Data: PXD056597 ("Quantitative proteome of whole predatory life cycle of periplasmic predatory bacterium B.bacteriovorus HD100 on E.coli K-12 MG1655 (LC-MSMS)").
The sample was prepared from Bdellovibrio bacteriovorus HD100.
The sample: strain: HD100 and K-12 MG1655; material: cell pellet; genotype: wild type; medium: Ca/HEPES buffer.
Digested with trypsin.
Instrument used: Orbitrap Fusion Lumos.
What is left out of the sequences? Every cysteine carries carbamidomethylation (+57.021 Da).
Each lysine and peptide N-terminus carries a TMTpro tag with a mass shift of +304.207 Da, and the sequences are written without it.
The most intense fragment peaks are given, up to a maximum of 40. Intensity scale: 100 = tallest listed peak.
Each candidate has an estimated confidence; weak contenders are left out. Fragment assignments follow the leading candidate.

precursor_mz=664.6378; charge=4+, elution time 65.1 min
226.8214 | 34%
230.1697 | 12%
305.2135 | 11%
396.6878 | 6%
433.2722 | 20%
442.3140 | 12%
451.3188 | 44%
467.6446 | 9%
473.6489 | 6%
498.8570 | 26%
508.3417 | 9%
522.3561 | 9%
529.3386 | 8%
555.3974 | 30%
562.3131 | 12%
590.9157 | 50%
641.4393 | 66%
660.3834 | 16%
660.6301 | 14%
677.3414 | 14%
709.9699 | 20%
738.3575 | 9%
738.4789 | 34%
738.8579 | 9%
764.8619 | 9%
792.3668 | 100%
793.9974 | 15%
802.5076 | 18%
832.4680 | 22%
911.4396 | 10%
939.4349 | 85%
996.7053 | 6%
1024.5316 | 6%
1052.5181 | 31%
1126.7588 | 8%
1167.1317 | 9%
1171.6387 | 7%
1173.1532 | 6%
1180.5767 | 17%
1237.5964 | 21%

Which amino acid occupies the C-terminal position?
Lysine, written K.

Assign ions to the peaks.
y1 451.3188
y2++ 442.3140
y3 996.7053
y3++ 498.8570
y4++ 555.3974
y5++ 590.9157
y6++ 641.4393
y7++ 709.9699
y7+++ 473.6489
y8++ 738.4789
y9++ 802.5076
b1 433.2722
b2 562.3131
b3 677.3414
b4 792.3668
b5 939.4349
b6 1052.5181
b7 1180.5767
b8 1237.5964
b10++ 738.3575
y9-NH3++ 793.9974
b11-H2O++ 764.8619
a5 911.4396
parent-NH3++++ 660.3834
cleaved tag 305.2135
parent-NH3++++ 13C 660.6301
b10++ 13C 738.8579

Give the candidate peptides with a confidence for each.
1. QEDDFIQGHTALLKK [99%]

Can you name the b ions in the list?
b1, b2, b3, b4, b5, b6, b7, b8 and b10.

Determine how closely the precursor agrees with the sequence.
Theoretical m/z = 664.6376, thus error = +0.3 ppm.